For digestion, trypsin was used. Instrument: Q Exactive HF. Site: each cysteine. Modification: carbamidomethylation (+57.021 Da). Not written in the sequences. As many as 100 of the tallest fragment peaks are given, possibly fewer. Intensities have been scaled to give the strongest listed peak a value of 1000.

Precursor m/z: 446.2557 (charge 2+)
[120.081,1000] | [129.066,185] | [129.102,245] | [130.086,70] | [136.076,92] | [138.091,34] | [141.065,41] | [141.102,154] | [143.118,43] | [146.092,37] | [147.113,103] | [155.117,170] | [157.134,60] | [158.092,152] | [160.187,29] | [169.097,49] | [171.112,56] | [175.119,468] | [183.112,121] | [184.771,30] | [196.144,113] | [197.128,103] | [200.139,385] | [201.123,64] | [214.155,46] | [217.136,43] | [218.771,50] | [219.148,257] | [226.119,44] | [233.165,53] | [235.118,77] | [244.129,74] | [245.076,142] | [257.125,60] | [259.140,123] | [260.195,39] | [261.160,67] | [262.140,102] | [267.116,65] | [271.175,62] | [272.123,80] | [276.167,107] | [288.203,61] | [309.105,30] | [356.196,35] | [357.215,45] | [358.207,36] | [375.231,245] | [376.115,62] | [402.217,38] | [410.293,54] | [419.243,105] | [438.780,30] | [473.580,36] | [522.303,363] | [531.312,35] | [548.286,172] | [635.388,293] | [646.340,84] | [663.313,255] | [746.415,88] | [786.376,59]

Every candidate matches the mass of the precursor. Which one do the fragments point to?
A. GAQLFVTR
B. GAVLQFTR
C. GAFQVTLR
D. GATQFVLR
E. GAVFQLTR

It's A: GAQLFVTR. The counts of b and y ions that match are 7 for A, 3 for B, 3 for C, 3 for D and 3 for E.

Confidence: 0.99
What each peak is:
y1 175.119
y2 276.167
y3 375.231
y4 522.303
y5 635.388
b2 129.066
b3 257.125
y1-NH3 158.092
y2-NH3 259.140
y3-NH3 358.207
y6-NH3 746.415
internal-VT-H2O 183.112
internal-VT 201.123
internal-LF-CO 233.165
internal-LF 261.160
immonium F 120.081